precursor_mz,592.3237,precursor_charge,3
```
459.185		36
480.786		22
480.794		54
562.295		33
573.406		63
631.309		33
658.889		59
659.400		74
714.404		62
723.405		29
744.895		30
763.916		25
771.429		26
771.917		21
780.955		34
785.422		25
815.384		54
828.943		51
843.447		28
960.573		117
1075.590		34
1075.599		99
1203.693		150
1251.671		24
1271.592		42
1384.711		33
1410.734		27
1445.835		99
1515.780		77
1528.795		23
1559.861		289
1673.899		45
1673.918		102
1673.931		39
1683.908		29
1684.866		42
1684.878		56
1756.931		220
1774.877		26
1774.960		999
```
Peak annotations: 459.185 b(4), 480.794 y(9) 2+, 573.406 y(5), 658.889 y(12) 2+, 714.404 y(13)-H2O 2+, 723.405 y(13) 2+, 771.429 y(14)-H2O 2+, 771.917 y(14)-NH3 2+, 815.384 b(7), 828.943 y(15)-NH3 2+, 960.573 y(9), 1075.599 y(10), 1203.693 y(11), 1271.592 b(12)-H2O, 1445.835 y(13), 1515.780 b(14), 1559.861 y(14), 1673.899 y(15), 1774.960 parent
Rank 1: TNNEIKDSGDKSLLIK [99%]
PTMs: none
Formula: C75H131N21O28
Theoretical neutral mass: 1773.9472 Da
Precursor error: +1.1 ppm
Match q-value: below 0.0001

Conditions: Origin (species): Chryseobacterium nematophagum. Sample details: material: culture supernatant (secreted proteins); time: overnight culture; extract: TCA precipitation. The digest was prepared with trypsin. Note that the instrument was timsTOF HT.